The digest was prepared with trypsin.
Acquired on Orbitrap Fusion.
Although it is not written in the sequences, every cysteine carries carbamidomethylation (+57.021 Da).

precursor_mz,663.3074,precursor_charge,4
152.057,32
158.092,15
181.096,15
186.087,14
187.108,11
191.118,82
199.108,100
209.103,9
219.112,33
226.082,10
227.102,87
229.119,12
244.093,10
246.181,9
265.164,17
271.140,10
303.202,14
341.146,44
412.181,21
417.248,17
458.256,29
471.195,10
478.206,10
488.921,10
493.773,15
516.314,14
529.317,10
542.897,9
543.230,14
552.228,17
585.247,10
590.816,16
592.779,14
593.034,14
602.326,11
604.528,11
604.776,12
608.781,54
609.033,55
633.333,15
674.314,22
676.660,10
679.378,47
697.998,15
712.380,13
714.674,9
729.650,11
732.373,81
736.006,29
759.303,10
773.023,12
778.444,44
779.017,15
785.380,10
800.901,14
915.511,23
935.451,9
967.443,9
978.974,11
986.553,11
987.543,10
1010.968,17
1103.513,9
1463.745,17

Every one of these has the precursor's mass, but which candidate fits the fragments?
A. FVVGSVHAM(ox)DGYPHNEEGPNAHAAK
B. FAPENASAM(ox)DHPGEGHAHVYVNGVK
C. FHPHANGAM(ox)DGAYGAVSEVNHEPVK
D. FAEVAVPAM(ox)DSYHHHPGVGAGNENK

B

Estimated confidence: very strong
Fragment matches: 246.18 = y2, 303.20 = y3, 417.25 = y4, 516.31 = y5, 679.38 = y6, 778.44 = y7, 915.51 = y8, 458.26 = y8++, 986.55 = y9, 493.77 = y9++, 590.82 = y11++, 1463.75 = y14, 732.37 = y14++, 800.90 = y15++, 967.44 = y18++, 1010.97 = y19++, 674.31 = y19+++, 698.00 = y20+++, 1103.51 = y21++, 736.01 = y21+++, 779.02 = y22+++, 608.78 = y23++++, 219.11 = b2, 935.45 = y18-CH4SO++, 978.97 = y19-CH4SO++, 191.12 = a2, 158.09 = internal-NA-CO, 186.09 = internal-NA, 199.11 = internal-PE-CO, 209.10 = internal-HA, 226.08 = internal-EN-H2O, 227.10 = internal-PE, 244.09 = internal-EN, 271.14 = internal-VNG, 341.15 = internal-PEN, 412.18 = internal-APEN, 478.21 = internal-PGEGH, 609.03 = y23++++ isotope